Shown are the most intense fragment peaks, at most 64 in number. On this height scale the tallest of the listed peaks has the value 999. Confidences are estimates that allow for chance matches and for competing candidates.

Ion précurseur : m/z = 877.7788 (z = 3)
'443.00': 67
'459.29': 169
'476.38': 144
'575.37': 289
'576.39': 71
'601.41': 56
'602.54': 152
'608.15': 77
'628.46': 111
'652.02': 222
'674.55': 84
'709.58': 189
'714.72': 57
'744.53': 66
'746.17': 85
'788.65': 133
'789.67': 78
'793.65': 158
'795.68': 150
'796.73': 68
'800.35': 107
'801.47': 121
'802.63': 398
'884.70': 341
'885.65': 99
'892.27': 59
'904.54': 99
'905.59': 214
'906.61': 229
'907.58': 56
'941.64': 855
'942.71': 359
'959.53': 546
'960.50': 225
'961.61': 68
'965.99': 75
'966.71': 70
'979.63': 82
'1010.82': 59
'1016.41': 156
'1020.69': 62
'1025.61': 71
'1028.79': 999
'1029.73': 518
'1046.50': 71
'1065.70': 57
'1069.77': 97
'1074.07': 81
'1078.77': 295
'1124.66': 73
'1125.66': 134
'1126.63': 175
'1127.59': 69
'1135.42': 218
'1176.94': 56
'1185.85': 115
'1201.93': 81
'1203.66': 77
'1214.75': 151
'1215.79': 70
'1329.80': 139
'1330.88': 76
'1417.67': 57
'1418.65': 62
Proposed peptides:
* AESALRDTDPM[Oxidation]VDWSGPLVVLTSR (99%)
Mods: oxidation on M11
Elemental formula: C113H183N31O39S
Calculated mass: 2630.3010 Da
Precursor mass error: +5.1 ppm
Share of listed intensity explained: 73%
Bond coverage: 14 of 23
From protein: Tail-specific protease (prc, Q6MP94)
Position in protein: 430-453
Measured neutral mass: 2630.315 Da
Residues whose order the peaks leave open: A1-R6, D7-D9, P17-L18, S23-R24
Explained peaks:
'443.00': 67 y8^2
'459.29': 169 y4-17
'476.38': 144 y4
'575.37': 289 y5
'576.39': 71 y5 isotope
'601.41': 56 unknown
'602.54': 152 b11^2
'608.15': 77 y11^2
'628.46': 111 b6
'652.02': 222 b12^2
'674.55': 84 y6
'709.58': 189 b13^2
'714.72': 57 unknown
'744.53': 66 unknown
'746.17': 85 unknown
'788.65': 133 y14^2
'789.67': 78 unknown
'793.65': 158 b14-18^2
'795.68': 150 unknown
'796.73': 68 unknown
'800.35': 107 unknown
'801.47': 121 unknown
'802.63': 398 b14^2
'884.70': 341 y8
'885.65': 99 y8 isotope
'892.27': 59 unknown
'904.54': 99 unknown
'905.59': 214 unknown
'906.61': 229 unknown
'907.58': 56 unknown
'941.64': 855 y9
'942.71': 359 y9 isotope
'959.53': 546 b9
'960.50': 225 b9 isotope
'961.61': 68 unknown
'965.99': 75 unknown
'966.71': 70 unknown
'979.63': 82 b18^2
'1010.82': 59 unknown
'1016.41': 156 unknown
'1020.69': 62 unknown
'1025.61': 71 unknown
'1028.79': 999 y10
'1029.73': 518 y10 isotope
'1046.50': 71 unknown
'1065.70': 57 unknown
'1069.77': 97 b20-18^2
'1074.07': 81 unknown
'1078.77': 295 b20^2
'1124.66': 73 unknown
'1125.66': 134 unknown
'1126.63': 175 unknown
'1127.59': 69 unknown
'1135.42': 218 b21^2
'1176.94': 56 unknown
'1185.85': 115 b22^2
'1201.93': 81 unknown
'1203.66': 77 b11
'1214.75': 151 y11
'1215.79': 70 y11 isotope
'1329.80': 139 y12
'1330.88': 76 y12 isotope
'1417.67': 57 b13
'1418.65': 62 b13 isotope

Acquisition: Sample conditions: organism: Bdellovibrio bacteriovorus; material: cells; extract: sucrose gradient top fraction (soluble cytosolic proteins); method: LTQ Orbitrap Velos, CID, 120 min stepped gradient. Cleavage enzyme: trypsin. Dissociation method: CID. The fragment scans are low resolution (about ±0.5 m/z).